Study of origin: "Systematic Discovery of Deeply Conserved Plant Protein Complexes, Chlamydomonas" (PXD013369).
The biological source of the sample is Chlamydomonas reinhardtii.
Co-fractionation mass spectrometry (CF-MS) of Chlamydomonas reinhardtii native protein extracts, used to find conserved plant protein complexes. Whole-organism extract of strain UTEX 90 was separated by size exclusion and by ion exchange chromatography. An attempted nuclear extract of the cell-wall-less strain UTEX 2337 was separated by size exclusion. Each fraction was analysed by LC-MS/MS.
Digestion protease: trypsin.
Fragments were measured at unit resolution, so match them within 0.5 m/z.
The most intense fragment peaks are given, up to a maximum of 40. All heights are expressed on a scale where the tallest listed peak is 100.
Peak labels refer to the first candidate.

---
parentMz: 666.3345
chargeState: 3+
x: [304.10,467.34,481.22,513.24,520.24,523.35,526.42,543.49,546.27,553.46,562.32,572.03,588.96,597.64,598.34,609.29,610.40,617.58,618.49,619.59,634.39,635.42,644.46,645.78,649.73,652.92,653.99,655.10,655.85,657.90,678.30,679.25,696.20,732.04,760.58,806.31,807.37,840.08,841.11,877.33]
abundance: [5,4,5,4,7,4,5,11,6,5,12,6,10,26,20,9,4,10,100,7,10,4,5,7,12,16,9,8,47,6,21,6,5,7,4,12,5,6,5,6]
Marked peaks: y13(2+) 543.49, y14(2+) 572.03, y15-H2O(2+) 598.34, b21(2+) 840.08
Best match: RGQGGVGTAAGPGPGSAASAASGR
How sure: fair, 65%
Neutral mass: 1995.982 Da